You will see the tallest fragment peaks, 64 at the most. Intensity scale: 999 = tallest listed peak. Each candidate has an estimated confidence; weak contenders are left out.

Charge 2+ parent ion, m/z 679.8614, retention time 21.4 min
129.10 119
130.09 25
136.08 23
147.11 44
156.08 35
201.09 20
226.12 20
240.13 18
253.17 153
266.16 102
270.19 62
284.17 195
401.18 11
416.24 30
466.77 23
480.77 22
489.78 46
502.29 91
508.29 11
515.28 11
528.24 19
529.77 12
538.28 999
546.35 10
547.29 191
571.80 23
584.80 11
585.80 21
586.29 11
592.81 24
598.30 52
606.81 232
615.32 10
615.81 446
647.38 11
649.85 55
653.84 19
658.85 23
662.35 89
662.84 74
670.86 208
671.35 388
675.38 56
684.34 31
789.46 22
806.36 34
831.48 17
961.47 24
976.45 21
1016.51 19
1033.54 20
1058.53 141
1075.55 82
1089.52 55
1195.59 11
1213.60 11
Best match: LRLYEREDHK [0.99]
Modifications: none
Chemical formula: C59H95N19O18
Calculated monoisotopic mass: 1357.7102 Da
Error: -1.5 ppm
Explained intensity: 69%
Cleavages seen: 7 of 9
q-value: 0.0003
Protein: Gamma-crystallin C (CRYGC, P07315)
Residues: 90-99
Organism: Homo sapiens
Neutral mass: 1357.708 Da
Identified fragments: 147.11: y1 | 284.17: y2 | 528.24: y4 | 684.34: y5 | 976.45: y7 | 1089.52: y8 | 270.19: b2 | 675.38: b5 | 831.48: b6 | 416.24: b6++ | 480.77: b7++ | 1075.55: b8 | 538.28: b8++ | 606.81: b9++ | 129.10: y1-H2O | 130.09: y1-NH3 | 266.16: y2-H2O | 253.17: b2-NH3 | 1058.53: b8-NH3 | 529.77: b8-NH3++ | 1195.59: b9-NH3 | 598.30: b9-NH3++ | 647.38: a5 | 670.86: precursor-H2O++ | 671.35: precursor-NH3++ | 401.18: internal RED | 136.08: imm(Y)

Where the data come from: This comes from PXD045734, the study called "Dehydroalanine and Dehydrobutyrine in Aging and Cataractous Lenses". Sample origin: Homo sapiens. Lens regions homogenized and split into water-soluble, urea-soluble and urea-insoluble fractions; reduced, alkylated, trypsin-digested, STAGE-tip cleaned; nanoLC C18 90-min gradient, Q Exactive Plus, data-dependent HCD MS/MS. Sample details: material: lens fiber cells; extract: urea-insoluble fraction. The protease here was trypsin. Which fragmentation method? HCD.